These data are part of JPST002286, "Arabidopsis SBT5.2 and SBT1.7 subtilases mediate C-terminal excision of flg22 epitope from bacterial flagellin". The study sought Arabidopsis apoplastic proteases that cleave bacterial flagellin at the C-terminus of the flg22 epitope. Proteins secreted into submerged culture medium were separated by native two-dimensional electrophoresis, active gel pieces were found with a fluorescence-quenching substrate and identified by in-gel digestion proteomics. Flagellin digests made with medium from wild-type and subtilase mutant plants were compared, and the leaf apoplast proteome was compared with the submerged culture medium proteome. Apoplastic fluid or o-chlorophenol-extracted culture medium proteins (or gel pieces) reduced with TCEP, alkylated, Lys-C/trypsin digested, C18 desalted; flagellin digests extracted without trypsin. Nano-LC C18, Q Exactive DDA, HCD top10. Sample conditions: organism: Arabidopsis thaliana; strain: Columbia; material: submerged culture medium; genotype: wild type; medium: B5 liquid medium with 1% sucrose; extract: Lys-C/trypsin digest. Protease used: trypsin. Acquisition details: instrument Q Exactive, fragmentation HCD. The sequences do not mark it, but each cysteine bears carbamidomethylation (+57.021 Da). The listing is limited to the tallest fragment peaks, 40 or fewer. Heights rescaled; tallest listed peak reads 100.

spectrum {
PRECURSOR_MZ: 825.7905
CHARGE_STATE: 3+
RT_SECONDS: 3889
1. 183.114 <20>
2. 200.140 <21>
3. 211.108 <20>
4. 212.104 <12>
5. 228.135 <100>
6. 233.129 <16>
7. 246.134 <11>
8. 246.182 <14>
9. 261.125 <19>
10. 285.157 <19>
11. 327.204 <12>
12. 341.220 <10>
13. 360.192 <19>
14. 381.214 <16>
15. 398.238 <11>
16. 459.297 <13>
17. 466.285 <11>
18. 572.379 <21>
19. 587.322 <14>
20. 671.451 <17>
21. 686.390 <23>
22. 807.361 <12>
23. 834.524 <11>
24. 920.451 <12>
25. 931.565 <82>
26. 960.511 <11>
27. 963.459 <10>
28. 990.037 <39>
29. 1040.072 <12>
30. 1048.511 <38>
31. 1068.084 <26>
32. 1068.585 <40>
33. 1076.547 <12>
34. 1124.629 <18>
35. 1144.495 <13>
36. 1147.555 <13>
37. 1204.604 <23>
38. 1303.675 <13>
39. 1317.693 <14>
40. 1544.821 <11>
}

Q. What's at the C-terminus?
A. K (lysine).

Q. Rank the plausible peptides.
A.
1. LNLGVGAYRTEELQPYVLNVVK [99%]

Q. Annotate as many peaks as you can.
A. b2 = 228.135, y8 = 931.565, y19^2 iso1 = 1068.585, y17^2 = 990.037, y19^2 = 1068.084, internal-PYVLNV = 686.390, y5 = 572.379, a2 = 200.140, b2-17 = 211.108, internal-PY = 261.125, internal-NLG = 285.157, internal-PYV = 360.192, y20^2 = 1124.629, y6 = 671.451, b4-17 = 381.214, internal-PY-28 = 233.129, y2 = 246.182, internal-PYVLN = 587.322, b12 = 1303.675, y4 = 459.297, internal-VLN = 327.204, b4 = 398.238, y8^2 = 466.285, b14 = 1544.821, y7 = 834.524, b3 = 341.220

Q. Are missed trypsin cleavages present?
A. It contains 1, located after R9.